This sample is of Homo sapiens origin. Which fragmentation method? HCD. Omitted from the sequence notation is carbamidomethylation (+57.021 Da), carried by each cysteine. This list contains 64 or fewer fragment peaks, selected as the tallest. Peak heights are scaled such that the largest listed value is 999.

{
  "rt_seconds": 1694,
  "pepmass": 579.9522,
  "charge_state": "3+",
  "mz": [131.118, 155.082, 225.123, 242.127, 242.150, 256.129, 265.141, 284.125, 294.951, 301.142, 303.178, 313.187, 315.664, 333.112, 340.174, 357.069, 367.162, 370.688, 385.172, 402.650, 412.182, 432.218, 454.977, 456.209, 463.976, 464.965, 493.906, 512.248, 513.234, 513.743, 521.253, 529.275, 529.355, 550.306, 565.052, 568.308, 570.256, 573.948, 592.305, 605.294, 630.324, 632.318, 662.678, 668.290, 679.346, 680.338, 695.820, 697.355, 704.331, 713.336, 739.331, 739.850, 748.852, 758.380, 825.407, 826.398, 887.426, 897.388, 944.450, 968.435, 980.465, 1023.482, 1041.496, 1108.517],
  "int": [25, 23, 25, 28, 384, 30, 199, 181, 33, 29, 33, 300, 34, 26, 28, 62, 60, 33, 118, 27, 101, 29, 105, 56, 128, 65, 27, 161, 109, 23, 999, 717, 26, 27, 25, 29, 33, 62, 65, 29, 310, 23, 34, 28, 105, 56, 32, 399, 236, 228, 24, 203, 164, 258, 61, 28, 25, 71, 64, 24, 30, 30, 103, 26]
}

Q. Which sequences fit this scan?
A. LQAPGTEPGEQTPEGAR, 0.99

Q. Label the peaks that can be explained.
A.
internal PG	155.082
b2-17	225.123
b2	242.150
internal PGT	256.129
y5(2+)	265.141
internal EPG	284.125
y3	303.178
b3	313.187
y6(2+)	315.664
y7-18(2+)	370.688
internal PGTE	385.172
internal PGEQ	412.182
y4	432.218
internal EQTP	456.209
y5-17	512.248
internal PGEQT	513.234
y10(2+)	521.253
y5	529.275
b6-18	550.306
b6	568.308
p-18(3+)	573.948
y6	630.324
b7-18	679.346
b7	697.355
y14-18(2+)	704.331
y14(2+)	713.336
y15-18(2+)	739.850
y15(2+)	748.852
y7	758.380
y8	887.426
y9	944.450
b10	980.465
y10-18	1023.482
y10	1041.496
b11	1108.517

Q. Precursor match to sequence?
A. Taking 579.9516 as the calculated m/z, the error equals +1.1 ppm.

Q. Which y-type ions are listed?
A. y3, y4, y5, y6, y7, y8, y9, y10, y14 and y15.

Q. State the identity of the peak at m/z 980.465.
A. The m/z 980.465 peak is b10, meaning the first 10 residues (LQAPGTEPGE), charge 1+.

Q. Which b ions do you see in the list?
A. b2, b3, b6, b7, b10 and b11.